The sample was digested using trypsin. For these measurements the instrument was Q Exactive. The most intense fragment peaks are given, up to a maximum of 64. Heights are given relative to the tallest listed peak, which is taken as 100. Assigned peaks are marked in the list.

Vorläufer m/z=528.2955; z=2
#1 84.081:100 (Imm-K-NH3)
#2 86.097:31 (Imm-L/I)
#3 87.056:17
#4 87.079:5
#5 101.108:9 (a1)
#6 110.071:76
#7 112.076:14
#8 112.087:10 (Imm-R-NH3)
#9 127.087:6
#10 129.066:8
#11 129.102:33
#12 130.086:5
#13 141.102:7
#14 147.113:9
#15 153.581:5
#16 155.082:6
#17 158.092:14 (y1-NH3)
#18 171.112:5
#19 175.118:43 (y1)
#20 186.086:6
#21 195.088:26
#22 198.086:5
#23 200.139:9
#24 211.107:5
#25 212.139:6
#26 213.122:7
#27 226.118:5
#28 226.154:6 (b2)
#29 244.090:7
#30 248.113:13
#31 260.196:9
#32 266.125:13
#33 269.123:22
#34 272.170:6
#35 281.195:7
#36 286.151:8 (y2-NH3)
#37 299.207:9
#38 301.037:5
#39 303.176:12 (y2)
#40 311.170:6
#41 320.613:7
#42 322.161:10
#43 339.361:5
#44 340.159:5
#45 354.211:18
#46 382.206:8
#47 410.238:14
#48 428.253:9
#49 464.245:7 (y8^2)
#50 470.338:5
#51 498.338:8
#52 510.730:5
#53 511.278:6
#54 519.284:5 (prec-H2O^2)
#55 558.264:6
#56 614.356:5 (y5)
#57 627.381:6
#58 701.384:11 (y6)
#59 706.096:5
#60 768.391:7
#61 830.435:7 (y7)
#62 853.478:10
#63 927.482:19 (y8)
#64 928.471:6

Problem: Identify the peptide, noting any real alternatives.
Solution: KPESPLTQR
Estimated probability: 99%

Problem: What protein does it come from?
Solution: Carbamoyltransferase (NITMOv2_0344, A0A0K2G849), residues 267 to 275.

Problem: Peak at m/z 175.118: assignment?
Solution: The ion y1 accounts for m/z 175.118: the last residue (R), charge 1+.

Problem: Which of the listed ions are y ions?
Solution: y1, y2, y5, y6, y7 and y8.

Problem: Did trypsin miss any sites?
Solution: None present.